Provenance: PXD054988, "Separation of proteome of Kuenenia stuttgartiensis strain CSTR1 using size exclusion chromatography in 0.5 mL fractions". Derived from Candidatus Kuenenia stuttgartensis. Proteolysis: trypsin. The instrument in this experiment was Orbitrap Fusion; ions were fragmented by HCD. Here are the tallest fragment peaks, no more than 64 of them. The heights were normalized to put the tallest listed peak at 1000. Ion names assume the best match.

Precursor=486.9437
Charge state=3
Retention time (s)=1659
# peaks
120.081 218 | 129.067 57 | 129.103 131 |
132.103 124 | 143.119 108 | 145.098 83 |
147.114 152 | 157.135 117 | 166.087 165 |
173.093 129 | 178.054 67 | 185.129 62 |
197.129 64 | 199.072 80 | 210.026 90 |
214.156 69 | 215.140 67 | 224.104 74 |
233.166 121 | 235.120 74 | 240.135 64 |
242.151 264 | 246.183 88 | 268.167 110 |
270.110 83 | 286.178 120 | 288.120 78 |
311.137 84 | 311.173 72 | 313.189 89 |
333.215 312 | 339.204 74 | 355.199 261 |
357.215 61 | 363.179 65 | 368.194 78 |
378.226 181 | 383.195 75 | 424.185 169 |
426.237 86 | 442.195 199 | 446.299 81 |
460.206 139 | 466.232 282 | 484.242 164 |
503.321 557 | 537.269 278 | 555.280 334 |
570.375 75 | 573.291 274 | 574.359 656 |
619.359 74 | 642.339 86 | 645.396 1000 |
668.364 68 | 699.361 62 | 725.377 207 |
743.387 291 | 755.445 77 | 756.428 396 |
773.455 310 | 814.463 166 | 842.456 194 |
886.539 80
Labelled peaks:
147.114 y1 +K
246.183 y2 +V
333.215 y3 +S
446.299 y4 +L
503.321 y5 +G
574.359 y6 +A
645.396 y7 +A
773.455 y8 +Q
886.539 y9 +L
288.120 b3 +ESA
573.291 b6 +ITA
129.103 y1-H2O
215.140 y4-NH3²⁺
755.445 y8-H2O
756.428 y8-NH3
378.226 y8-H2O²⁺
199.072 b2-H2O
270.110 b3-H2O
383.195 b4-H2O
484.242 b5-H2O
555.280 b6-H2O
668.364 b7-H2O
129.067 int. AG
145.098 int. TA-CO
157.135 int. AI-CO
173.093 int. TA
185.129 int. AI
214.156 int. LQ-CO
242.151 int. LQ
268.167 int. AIT-H2O
286.178 int. AIT
313.189 int. ALQ
357.215 int. AITA
What it could be: {"ESAITALQAAGLSVK": "firm"}
PTMs: none
Chemical formula: C63H111N17O22
Calculated mass: 1457.8090 Da
Bonds covered: 10 of 14
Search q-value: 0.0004
From protein: Small ribosomal subunit protein uS11 (rpsK, Q1Q170)
Location: 90-104
Organism: Kuenenia stuttgartiensis
Measured neutral mass: 1457.809 Da
Order taken from the database: E1-A3, I4-A6